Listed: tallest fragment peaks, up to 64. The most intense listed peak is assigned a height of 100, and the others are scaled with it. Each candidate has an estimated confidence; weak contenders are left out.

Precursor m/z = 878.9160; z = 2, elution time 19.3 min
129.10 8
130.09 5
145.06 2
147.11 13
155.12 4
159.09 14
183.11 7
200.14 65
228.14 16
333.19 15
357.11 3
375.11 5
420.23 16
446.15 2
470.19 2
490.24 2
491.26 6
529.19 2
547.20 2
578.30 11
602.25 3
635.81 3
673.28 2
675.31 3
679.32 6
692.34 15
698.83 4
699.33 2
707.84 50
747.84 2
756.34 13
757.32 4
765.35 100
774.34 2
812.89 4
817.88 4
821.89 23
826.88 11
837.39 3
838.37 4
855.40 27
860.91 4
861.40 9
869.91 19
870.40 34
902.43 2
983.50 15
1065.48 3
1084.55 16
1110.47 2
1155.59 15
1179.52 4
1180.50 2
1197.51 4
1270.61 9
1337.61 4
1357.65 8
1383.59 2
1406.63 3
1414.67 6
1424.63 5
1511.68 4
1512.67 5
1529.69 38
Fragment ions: 147.11 -> y1 | 333.19 -> y2 | 420.23 -> y3 | 491.26 -> y4 | 578.30 -> y5 | 692.34 -> y6 | 855.40 -> y7 | 983.50 -> y8 | 1084.55 -> y9 | 1155.59 -> y10 | 1270.61 -> y11 | 635.81 -> y11++ | 1357.65 -> y12 | 679.32 -> y12++ | 1414.67 -> y13 | 707.84 -> y13++ | 1529.69 -> y14 | 765.35 -> y14++ | 821.89 -> y15++ | 228.14 -> b2 | 602.25 -> b6 | 673.28 -> b7 | 902.43 -> b9 | 1065.48 -> b10 | 1337.61 -> b13 | 1424.63 -> b14 | 129.10 -> y1-H2O | 130.09 -> y1-NH3 | 675.31 -> y6-NH3 | 837.39 -> y7-H2O | 838.37 -> y7-NH3 | 698.83 -> y13-H2O++ | 699.33 -> y13-NH3++ | 1511.68 -> y14-H2O | 1512.67 -> y14-NH3 | 756.34 -> y14-H2O++ | 812.89 -> y15-H2O++ | 470.19 -> b5-NH3 | 1406.63 -> b14-H2O | 200.14 -> a2 | 869.91 -> p-H2O++ | 870.40 -> p-NH3++ | 145.06 -> internal GS | 375.11 -> internal N(+0.98)GSD | 159.09 -> W immonium
Putative peptide: NLN(+0.98)GSDATKYNSASWK [0.99]
Modifications: deamidation on N3; Elemental formula: C75H113N21O28; Cleavages seen: 15 of 15; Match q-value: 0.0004; Protein: Porin (DVU_0799, Q72DY0); Taxon: Nitratidesulfovibrio vulgaris; Order taken from the database: none

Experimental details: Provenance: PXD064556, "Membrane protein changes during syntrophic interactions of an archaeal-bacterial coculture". Species listed for the study: Nitratidesulfovibrio vulgaris str. Hildenborough and Methanococcus maripaludis S2. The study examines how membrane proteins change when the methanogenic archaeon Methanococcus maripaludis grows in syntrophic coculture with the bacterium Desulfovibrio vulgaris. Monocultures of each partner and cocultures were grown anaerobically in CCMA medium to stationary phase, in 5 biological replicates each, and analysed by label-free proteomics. Sample details: material: whole cells; medium: CCMA medium, anaerobic, 37 °C; time: stationary phase. Proteolytic enzyme: trypsin. Tandem mass spectra were obtained on Orbitrap Exploris 480 by means of HCD fragmentation.